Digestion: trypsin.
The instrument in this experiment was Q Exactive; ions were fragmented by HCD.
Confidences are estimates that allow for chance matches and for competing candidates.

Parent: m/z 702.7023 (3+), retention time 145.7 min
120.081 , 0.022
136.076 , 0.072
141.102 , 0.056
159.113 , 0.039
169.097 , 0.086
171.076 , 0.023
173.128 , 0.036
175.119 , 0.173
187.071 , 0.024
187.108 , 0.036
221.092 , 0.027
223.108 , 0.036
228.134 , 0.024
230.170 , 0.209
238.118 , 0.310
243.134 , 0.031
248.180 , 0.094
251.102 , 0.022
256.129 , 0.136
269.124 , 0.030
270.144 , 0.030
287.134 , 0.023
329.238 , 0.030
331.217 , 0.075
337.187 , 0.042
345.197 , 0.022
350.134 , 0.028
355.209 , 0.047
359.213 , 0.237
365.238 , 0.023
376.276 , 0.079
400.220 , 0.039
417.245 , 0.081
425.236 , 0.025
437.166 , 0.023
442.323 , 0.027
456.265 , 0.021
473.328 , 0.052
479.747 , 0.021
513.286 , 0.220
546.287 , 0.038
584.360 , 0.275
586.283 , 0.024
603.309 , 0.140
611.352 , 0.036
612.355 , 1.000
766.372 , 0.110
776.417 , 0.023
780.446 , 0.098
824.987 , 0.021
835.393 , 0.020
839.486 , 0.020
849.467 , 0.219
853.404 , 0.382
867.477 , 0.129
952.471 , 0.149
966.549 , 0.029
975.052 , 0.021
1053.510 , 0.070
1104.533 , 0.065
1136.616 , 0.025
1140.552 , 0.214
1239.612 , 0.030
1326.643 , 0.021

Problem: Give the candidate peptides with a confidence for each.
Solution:
  [TMT6plex]-EPGVPASVSTVSYGELER | secure

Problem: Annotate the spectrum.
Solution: 175.119 y1; 417.245 y3; 546.287 y4; 603.309 y5; 766.372 y6; 853.404 y7; 952.471 y8; 1140.552 y10; 1239.612 y11; 1326.643 y12; 359.213 b1; 456.265 b2; 513.286 b3; 612.355 b4; 780.446 b6; 867.477 b7; 966.549 b8; 287.134 y2-NH3; 400.220 y3-NH3; 586.283 y5-NH3; 835.393 y7-H2O; 849.467 b7-H2O; 1136.616 b10-H2O; 331.217 a1; 584.360 a4; 839.486 a7; 141.102 int PA-CO; 159.113 int SV-CO; 169.097 int PA; 187.071 int GE; 187.108 int SV; 221.092 int YG; 223.108 int SY-CO; 238.118 int PAS-H2O; 243.134 int EL; 251.102 int SY; 256.129 int PAS; 350.134 int YGE; 437.166 int SYGE; 136.076 imm. Y; 230.170 tag ion